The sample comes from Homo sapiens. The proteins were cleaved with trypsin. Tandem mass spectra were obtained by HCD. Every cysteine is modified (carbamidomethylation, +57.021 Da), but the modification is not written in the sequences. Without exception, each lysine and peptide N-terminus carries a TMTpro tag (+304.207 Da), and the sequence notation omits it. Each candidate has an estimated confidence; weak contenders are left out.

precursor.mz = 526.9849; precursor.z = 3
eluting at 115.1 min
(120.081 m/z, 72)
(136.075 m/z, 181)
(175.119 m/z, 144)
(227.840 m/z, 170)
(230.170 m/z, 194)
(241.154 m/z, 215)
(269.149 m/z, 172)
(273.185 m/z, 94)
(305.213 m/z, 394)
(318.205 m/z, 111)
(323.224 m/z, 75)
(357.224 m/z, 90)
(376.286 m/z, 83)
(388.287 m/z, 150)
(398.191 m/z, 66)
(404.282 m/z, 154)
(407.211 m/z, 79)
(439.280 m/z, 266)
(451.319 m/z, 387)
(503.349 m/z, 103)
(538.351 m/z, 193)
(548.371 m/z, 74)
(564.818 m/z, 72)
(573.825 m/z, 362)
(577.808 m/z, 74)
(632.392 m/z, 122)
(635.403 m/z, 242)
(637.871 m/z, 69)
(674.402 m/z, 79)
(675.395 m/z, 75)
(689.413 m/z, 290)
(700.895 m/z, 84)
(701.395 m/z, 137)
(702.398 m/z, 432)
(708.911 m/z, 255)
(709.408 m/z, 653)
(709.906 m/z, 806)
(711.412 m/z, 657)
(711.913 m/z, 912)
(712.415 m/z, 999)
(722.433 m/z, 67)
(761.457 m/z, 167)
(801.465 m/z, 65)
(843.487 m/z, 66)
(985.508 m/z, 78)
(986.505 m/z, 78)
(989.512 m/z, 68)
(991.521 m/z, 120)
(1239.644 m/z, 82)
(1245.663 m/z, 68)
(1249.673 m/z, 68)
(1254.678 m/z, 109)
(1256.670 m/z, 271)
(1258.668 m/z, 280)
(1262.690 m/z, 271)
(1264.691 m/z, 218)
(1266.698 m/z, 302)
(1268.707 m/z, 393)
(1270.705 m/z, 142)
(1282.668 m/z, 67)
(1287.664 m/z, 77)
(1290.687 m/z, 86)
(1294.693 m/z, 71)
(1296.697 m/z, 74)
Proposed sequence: VVEGPGTPSK
Conf.: 90%
Mods: only the fixed ones
Theoretical neutral mass: 1577.9274 Da
Mass error: +3.5 ppm
Share of listed intensity explained: 16%
Backbone bonds with an ion: 8 of 9
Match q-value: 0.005
Species: Homo sapiens
Neutral mass: 1577.933 Da
Annotation:
451.319 y1
538.351 y2
635.403 y3
318.205 y3++
404.282 b1
503.349 b2
632.392 b3
689.413 b4
843.487 b6
376.286 a1
305.213 whole tag